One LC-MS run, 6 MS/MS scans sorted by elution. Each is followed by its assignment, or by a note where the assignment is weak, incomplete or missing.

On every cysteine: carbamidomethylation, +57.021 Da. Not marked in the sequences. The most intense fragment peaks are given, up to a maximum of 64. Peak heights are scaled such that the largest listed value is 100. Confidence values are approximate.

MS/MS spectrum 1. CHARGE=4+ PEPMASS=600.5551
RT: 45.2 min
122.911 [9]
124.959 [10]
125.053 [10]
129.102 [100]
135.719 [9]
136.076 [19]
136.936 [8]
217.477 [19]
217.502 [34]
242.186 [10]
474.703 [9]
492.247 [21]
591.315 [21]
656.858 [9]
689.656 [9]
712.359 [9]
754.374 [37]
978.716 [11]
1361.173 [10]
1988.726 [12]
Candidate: LKEEKPGIGFDASNGTYVDMVK at M+1 - tentative
Fragment matches:
122.911 [9] [n/a]
124.959 [10] [n/a]
125.053 [10] [n/a]
129.102 [100] [y1-H2O]
135.719 [9] [n/a]
136.076 [19] [immonium Y]
136.936 [8] [n/a]
217.477 [19] [n/a]
217.502 [34] [n/a]
242.186 [10] [b2]
474.703 [9] [n/a]
492.247 [21] [y4]
591.315 [21] [y5]
656.858 [9] [n/a]
689.656 [9] [n/a]
712.359 [9] [n/a]
754.374 [37] [y6]
978.716 [11] [n/a]
1361.173 [10] [n/a]
1988.726 [12] [n/a]

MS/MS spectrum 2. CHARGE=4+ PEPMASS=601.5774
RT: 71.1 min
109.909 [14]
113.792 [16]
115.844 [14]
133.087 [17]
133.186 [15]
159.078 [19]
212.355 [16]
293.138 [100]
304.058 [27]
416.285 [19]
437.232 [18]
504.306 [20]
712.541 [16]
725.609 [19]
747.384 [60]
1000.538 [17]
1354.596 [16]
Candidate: KAM(ox)LQDIAILTGGDVISEDVGLK at M+1 - tentative
Fragment matches:
109.909 [14] [n/a]
113.792 [16] [n/a]
115.844 [14] [n/a]
133.087 [17] [n/a]
133.186 [15] [n/a]
159.078 [19] [n/a]
212.355 [16] [n/a]
293.138 [100] [n/a]
304.058 [27] [n/a]
416.285 [19] [y4]
437.232 [18] [n/a]
504.306 [20] [n/a]
712.541 [16] [n/a]
725.609 [19] [n/a]
747.384 [60] [y7]
1000.538 [17] [b9]
1354.596 [16] [n/a]

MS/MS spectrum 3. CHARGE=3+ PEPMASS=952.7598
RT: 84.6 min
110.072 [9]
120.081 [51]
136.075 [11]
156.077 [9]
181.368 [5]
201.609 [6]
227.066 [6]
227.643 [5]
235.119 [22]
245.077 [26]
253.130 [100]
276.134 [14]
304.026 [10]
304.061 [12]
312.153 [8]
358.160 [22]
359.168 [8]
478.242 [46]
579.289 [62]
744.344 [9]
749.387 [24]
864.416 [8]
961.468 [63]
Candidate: EDIFQTAYFDTFSTDNPDGITPQPH - good
Precursor error: +0.5 ppm
Protein match: F420-non-reducing hydrogenase subunit G (TDSAC_1305, A0A2R4W1Q7)
Fragment matches:
110.072 [9] [immonium H]
120.081 [51] [immonium F]
136.075 [11] [immonium Y]
156.077 [9] [y1]
181.368 [5] [n/a]
201.609 [6] [n/a]
227.066 [6] [b2-H2O]
227.643 [5] [n/a]
235.119 [22] [y2-H2O]
245.077 [26] [b2]
253.130 [100] [y2]
276.134 [14] [FQ internal]
304.026 [10] [n/a]
304.061 [12] [n/a]
312.153 [8] [n/a]
358.160 [22] [b3]
359.168 [8] [n/a]
478.242 [46] [y4]
579.289 [62] [y5]
744.344 [9] [n/a]
749.387 [24] [y7]
864.416 [8] [y8]
961.468 [63] [y9]

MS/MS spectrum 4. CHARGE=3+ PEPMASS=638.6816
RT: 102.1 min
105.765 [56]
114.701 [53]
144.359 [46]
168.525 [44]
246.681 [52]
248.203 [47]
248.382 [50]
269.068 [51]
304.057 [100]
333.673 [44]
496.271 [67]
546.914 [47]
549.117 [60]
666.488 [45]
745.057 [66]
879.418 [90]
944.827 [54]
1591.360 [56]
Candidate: PLDVALVLDVPFEDLMK - speculative
Fragment matches:
105.765 [56] [n/a]
114.701 [53] [n/a]
144.359 [46] [n/a]
168.525 [44] [n/a]
246.681 [52] [n/a]
248.203 [47] [n/a]
248.382 [50] [n/a]
269.068 [51] [n/a]
304.057 [100] [n/a]
333.673 [44] [n/a]
496.271 [67] [b5]
546.914 [47] [n/a]
549.117 [60] [n/a]
666.488 [45] [n/a]
745.057 [66] [n/a]
879.418 [90] [y7]
944.827 [54] [n/a]
1591.360 [56] [n/a]

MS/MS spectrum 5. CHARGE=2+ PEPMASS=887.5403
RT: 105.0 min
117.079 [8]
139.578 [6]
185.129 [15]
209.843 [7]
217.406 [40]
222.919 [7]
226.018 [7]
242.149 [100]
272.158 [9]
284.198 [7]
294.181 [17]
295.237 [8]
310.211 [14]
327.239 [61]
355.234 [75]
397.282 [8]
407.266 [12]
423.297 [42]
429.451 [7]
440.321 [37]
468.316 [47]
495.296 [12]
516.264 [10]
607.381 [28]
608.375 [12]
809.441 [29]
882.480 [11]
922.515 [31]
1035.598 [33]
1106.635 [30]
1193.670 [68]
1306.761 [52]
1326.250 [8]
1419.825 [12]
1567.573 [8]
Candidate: LAGLLLSALLSDTVIFK - firm
Precursor error: +0.5 ppm
Protein match: inorganic diphosphatase (TDSAC_0456, A0A2R4VZ52)
Fragment matches:
117.079 [8] [n/a]
139.578 [6] [n/a]
185.129 [15] [b2]
209.843 [7] [n/a]
217.406 [40] [n/a]
222.919 [7] [n/a]
226.018 [7] [n/a]
242.149 [100] [b3]
272.158 [9] [LSA internal]
284.198 [7] [GLL internal]
294.181 [17] [y2]
295.237 [8] [n/a]
310.211 [14] [n/a]
327.239 [61] [a4]
355.234 [75] [b4]
397.282 [8] [GLLL internal]
407.266 [12] [y3]
423.297 [42] [n/a]
429.451 [7] [n/a]
440.321 [37] [a5]
468.316 [47] [b5]
495.296 [12] [n/a]
516.264 [10] [n/a]
607.381 [28] [y5]
608.375 [12] [n/a]
809.441 [29] [y7]
882.480 [11] [n/a]
922.515 [31] [y8]
1035.598 [33] [y9]
1106.635 [30] [y10]
1193.670 [68] [y11]
1306.761 [52] [y12]
1326.250 [8] [n/a]
1419.825 [12] [y13]
1567.573 [8] [n/a]

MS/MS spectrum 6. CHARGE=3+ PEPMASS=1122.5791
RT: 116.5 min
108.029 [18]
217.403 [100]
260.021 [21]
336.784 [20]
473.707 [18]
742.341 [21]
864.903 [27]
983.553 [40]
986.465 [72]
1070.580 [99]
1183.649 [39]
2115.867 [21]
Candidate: LPEGVEMVMPGDNINMLVELISPVAIEEGLR at M+1 - tentative
Fragment matches:
108.029 [18] [n/a]
217.403 [100] [n/a]
260.021 [21] [n/a]
336.784 [20] [n/a]
473.707 [18] [n/a]
742.341 [21] [n/a]
864.903 [27] [n/a]
983.553 [40] [y9]
986.465 [72] [b9]
1070.580 [99] [y10]
1183.649 [39] [y11]
2115.867 [21] [n/a]

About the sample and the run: Derived from Thermodesulfobium acidiphilum. Proteome survey of the acidophilic sulfate-reducing bacterium Thermodesulfobium acidiphilum strain 3127-1. A single cell digest was fractionated off-line by strong cation exchange, and each fraction was analysed by LC-MS/MS. There are no experimental groups. SDC lysis with TCEP/CAA, tryptic digestion, SDB-RPS StageTip desalting, SCX StageTip step fractionation; nanoLC on C16 column, 120-min gradient, Q Exactive HF DDA top15 HCD. Sample conditions: run type: fraction series; strain: 3127-1; material: cells; extract: tryptic peptides, SCX fractionated. Protein digestion was performed with trypsin. The fragments were produced by HCD.